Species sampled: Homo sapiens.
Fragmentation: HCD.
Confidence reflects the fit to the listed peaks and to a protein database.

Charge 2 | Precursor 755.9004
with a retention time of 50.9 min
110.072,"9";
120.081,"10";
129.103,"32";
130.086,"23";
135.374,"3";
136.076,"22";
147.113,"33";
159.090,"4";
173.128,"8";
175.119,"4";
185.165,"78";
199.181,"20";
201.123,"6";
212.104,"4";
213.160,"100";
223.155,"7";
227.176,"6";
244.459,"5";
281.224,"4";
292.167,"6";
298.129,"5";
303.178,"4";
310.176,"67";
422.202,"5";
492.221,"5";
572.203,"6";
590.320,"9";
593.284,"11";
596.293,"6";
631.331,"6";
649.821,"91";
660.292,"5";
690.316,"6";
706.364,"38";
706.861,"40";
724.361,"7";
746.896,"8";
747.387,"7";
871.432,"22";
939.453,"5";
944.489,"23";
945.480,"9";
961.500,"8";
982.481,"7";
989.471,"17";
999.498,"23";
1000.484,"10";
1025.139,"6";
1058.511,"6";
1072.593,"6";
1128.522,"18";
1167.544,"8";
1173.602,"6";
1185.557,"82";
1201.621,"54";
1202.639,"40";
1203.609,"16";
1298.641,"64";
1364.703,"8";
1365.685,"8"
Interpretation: VLLGEQFREEYK (confidence 0.99)
Molecular formula: C69H107N17O21; Theoretical neutral mass: 1509.7827 Da; Mass error: +2.3 ppm; Share of listed intensity explained: 76%; Bonds covered: 10 of 11; Organism: Homo sapiens
Peak assignments:
* 120.081 = Imm-F
* 129.103 = y_1-18
* 130.086 = y_1-17
* 136.076 = Imm-Y
* 147.113 = y_1
* 185.165 = a_2
* 199.181 = int(LL-28)
* 213.160 = b_2
* 227.176 = int(LL)
* 292.167 = y_2-18
* 310.176 = y_2
* 593.284 = y_9^2
* 649.821 = y_10^2
* 706.364 = y_11^2
* 706.861 = y_11^2 isotope
* 724.361 = y_5
* 746.896 = parent-18^2
* 747.387 = parent-17^2
* 871.432 = y_6
* 999.498 = y_7
* 1072.593 = b_9
* 1128.522 = y_8
* 1167.544 = y_9-18
* 1185.557 = y_9
* 1201.621 = b_10
* 1298.641 = y_10
* 1364.703 = b_11